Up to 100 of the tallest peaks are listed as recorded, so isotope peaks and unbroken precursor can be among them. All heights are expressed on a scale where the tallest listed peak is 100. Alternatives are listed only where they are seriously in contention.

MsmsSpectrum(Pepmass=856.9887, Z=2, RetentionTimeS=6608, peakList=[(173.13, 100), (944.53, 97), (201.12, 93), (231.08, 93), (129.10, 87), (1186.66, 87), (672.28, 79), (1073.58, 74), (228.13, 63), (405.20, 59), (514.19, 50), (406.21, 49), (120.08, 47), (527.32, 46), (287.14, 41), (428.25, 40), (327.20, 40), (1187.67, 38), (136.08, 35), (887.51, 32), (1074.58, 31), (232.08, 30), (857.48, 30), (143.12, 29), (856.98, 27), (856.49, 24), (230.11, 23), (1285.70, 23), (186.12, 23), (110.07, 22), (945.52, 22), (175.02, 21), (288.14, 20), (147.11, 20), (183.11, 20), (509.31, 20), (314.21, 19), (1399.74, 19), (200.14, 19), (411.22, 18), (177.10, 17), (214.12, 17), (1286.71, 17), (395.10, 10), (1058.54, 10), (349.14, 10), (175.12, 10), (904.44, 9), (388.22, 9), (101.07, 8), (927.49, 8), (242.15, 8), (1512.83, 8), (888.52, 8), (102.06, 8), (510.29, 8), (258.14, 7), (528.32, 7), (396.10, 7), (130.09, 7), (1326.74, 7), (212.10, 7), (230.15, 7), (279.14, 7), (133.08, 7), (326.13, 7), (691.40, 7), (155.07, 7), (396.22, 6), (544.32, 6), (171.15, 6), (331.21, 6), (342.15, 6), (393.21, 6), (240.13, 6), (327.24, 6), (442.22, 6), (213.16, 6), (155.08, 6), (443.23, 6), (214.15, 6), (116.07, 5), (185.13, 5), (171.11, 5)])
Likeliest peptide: TVLNVIEGPVFRPGSK, probability 99%
Monoisotopic mass: 1711.9621 Da; Precursor mass error: +0.4 ppm; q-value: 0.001; Protein match: Desmoglein-1 (DSG1, Q02413); Location: 375-390; Neutral mass: 1711.963 Da
Peak labels:
147.11  y1
388.22  y4
544.32  y5
691.40  y6
887.51  y8
944.53  y9
1073.58  y10
1186.66  y11
1285.70  y12
1512.83  y14
201.12  b2
314.21  b3
428.25  b4
527.32  b5
129.10  y1-H2O
130.09  y1-NH3
927.49  y9-NH3
183.11  b2-H2O
411.22  b4-NH3
509.31  b5-H2O
510.29  b5-NH3
173.13  a2
856.98  parent++
155.08  int. GP
186.12  int. NV-CO
200.14  int. LN-CO
213.16  int. VL
214.12  int. NV
228.13  int. LN
327.20  int. VLN
102.06  immonium E
120.08  immonium F
528.32  b5 isotope
857.48  parent++ isotope
1074.58  y10 isotope
1187.67  y11 isotope
1286.71  y12 isotope

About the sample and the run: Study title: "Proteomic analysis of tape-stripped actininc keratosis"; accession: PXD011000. The biological material was derived from Homo sapiens. The sample: material: skin stratum corneum (tape strip); clinical group: normal skin. Protein digestion was performed with trypsin. Measured on Q Exactive (HCD).